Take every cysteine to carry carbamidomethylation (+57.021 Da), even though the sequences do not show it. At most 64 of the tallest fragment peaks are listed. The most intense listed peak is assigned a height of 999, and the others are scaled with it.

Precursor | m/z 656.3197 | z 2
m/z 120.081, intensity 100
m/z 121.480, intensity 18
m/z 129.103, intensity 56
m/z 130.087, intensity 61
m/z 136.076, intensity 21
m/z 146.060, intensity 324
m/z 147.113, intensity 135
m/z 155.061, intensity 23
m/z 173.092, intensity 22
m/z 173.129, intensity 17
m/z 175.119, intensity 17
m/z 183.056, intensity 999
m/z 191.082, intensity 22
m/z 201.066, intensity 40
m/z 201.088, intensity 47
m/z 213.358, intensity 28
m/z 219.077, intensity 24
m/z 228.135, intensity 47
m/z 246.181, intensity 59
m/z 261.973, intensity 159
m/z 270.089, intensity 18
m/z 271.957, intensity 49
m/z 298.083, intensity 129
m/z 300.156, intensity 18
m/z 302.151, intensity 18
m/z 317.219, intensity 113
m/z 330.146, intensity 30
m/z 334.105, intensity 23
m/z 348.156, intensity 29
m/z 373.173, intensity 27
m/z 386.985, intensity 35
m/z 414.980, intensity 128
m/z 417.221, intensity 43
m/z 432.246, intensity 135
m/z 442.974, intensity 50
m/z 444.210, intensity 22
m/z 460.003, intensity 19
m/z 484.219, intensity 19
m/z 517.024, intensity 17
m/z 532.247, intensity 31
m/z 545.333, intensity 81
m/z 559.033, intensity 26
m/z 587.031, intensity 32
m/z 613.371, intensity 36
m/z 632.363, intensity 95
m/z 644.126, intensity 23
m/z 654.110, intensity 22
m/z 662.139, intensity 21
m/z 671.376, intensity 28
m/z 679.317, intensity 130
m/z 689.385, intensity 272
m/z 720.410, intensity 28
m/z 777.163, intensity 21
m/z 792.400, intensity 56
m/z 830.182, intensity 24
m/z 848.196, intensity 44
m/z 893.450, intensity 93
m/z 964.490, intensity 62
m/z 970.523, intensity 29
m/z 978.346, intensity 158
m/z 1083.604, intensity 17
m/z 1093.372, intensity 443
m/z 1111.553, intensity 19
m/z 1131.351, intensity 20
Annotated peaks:
m/z 120.08: imm. F
m/z 173.09: a2
m/z 175.12: y1
m/z 201.09: b2
m/z 330.15: b3-H2O
m/z 348.16: b3
m/z 417.22: y3
m/z 532.25: y4
m/z 679.32: y5
m/z 792.40: y6
m/z 893.45: y7
m/z 964.49: y8
m/z 1111.55: y9
Top candidate: EAFATIFDQNR, fairly confident, 90%
Mods: none
Chemical formula: C58H86N16O19
Calculated mass: 1310.6255 Da
Intensity explained: 14%
Order not shown by the fragments: E1-A2, Q9-N10

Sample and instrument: The sample material stems from Danio rerio. Experimental condition: material: gastrointestinal tract. Digested with trypsin. Acquisition details: instrument Q Exactive HF, fragmentation HCD.